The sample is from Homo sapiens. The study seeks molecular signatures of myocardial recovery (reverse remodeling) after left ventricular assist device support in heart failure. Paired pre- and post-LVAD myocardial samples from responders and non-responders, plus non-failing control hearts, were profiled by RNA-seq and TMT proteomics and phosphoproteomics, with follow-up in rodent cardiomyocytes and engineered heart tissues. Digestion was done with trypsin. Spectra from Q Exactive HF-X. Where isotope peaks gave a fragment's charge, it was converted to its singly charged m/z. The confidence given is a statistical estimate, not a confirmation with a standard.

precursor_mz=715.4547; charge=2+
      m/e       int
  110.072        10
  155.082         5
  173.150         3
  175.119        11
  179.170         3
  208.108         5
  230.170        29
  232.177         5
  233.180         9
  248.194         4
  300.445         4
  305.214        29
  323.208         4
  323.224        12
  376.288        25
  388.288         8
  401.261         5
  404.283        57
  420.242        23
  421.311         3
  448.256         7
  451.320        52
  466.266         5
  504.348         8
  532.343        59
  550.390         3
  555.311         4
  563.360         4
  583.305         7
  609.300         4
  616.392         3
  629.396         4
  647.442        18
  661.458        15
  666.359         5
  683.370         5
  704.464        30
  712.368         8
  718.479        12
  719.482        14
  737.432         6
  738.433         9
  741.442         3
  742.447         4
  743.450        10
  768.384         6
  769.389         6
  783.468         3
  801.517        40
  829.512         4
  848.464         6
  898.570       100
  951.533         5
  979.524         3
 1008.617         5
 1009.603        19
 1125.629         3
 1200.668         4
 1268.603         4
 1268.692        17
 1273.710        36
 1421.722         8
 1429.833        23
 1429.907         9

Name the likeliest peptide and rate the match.
(+304.21)-VQPPGPVK(+304.21) (prob. 99%)

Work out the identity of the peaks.
451.320 y1 | 550.390 y2 | 647.442 y3 | 704.464 y4 | 801.517 y5 | 401.261 y5(2+) | 898.570 y6 | 404.283 b1 | 532.343 b2 | 629.396 b3 | 783.468 b5 | 1009.603 y7-NH3 | 376.288 a1 | 504.348 a2 | 1429.907 precursor | 155.082 internal-PG | 448.256 internal-PPGPV | 305.214 intact tag

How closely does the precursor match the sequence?
The computed m/z is 715.4548; the error is therefore -0.1 ppm.

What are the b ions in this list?
b1, b2, b3 and b5.

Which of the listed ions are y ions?
y1, y2, y3, y4, y5 and y6.